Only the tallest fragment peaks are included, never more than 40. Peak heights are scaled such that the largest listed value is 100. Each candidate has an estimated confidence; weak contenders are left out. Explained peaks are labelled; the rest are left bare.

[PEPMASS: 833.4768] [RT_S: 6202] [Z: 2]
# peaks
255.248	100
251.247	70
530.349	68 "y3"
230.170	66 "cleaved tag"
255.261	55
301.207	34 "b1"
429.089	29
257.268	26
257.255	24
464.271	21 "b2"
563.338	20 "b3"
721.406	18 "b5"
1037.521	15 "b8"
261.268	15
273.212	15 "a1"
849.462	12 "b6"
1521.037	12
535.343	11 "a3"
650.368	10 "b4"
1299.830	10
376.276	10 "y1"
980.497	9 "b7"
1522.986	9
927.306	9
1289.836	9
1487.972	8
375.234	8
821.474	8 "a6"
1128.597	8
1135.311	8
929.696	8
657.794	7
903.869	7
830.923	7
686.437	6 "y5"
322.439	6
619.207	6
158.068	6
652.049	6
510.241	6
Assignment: [TMT6plex]-AYVSAQMGVPGK[TMT6plex] (99%)
PTMs: a TMT 6/10/11-plex tag on the N-terminus and a TMT 6/10/11-plex tag on K12
Calculated mass: 1664.9326 Da
Error: +3.9 ppm
Backbone bonds with an ion: 10 of 11
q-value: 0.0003
Source protein: Eukaryotic translation initiation factor 3 subunit F (EIF3F, A0A3Q2CT73)
Location: 131-142
Observed mass: 1664.939 Da

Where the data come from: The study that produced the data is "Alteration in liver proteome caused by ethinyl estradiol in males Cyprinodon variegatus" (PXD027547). Sample: Cyprinodon variegatus. Experimental condition: run type: fraction series; material: liver; sex: male; TMT mix: 5 ethinyl estradiol 100 ng/L pools and 5 solvent control (DMSO) pools; time: 7 days exposure. Peptides were produced with trypsin as the protease. The measurements were made on LTQ Orbitrap Elite.